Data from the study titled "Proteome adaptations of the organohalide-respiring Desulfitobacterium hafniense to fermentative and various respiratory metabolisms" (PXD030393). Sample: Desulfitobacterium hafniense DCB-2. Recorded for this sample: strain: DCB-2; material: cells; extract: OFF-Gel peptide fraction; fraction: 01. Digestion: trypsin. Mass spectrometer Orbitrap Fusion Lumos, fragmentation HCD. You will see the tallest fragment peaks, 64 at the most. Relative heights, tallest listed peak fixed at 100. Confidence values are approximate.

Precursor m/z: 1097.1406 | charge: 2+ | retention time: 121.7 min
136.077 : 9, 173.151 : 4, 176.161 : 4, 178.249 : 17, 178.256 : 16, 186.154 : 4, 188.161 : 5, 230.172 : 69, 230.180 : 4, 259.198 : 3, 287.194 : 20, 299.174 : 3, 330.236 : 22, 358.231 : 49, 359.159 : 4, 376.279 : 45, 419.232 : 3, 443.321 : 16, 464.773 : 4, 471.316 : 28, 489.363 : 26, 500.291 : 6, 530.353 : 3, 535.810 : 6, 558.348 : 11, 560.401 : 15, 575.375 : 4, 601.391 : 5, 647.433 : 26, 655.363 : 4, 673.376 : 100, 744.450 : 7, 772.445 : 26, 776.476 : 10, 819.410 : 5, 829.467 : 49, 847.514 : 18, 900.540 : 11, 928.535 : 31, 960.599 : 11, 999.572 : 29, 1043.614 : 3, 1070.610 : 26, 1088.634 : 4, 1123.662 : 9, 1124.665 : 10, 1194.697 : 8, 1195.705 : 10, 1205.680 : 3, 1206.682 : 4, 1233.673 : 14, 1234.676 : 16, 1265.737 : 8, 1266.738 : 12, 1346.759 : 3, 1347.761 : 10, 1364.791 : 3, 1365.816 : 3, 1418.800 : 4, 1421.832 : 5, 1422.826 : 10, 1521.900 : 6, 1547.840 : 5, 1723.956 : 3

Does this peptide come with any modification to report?
Yes, report a TMT 6/10/11-plex tag on the N-terminus and a TMT 6/10/11-plex tag on K18.

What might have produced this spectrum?
* (tmt)-GAISDVGVAAYLAESALK(tmt), probability 99%

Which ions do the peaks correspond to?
{"immonium Y": 136.077, "intact tag": 230.172, "a1": 259.198, "b1": 287.194, "int GVAA": 299.174, "a2": 330.236, "b2": 358.231, "int SDVG": 359.159, "y1": 376.279, "int AAYL": 419.232, "a3": 443.321, "b3": 471.316, "y2": 489.363, "a4": 530.353, "b4": 558.348, "y3": 560.401, "y4": 647.433, "b5-18": 655.363, "b5": 673.376, "a6": 744.450, "b6": 772.445, "y5": 776.476, "b7": 829.467, "y6": 847.514, "a8": 900.540, "b8": 928.535, "y7": 960.599, "b9": 999.572, "b10": 1070.610, "y8": 1123.662, "y8 M+1": 1124.665, "y9": 1194.697, "y9 M+1": 1195.705, "a11": 1205.680, "a11 M+1": 1206.682, "b11": 1233.673, "b11 M+1": 1234.676, "y10": 1265.737, "y10 M+1": 1266.738, "b12": 1346.759, "y12": 1421.832}

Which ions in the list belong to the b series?
b1, b2, b3, b4, b5, b6, b7, b8, b9, b10, b11 and b12.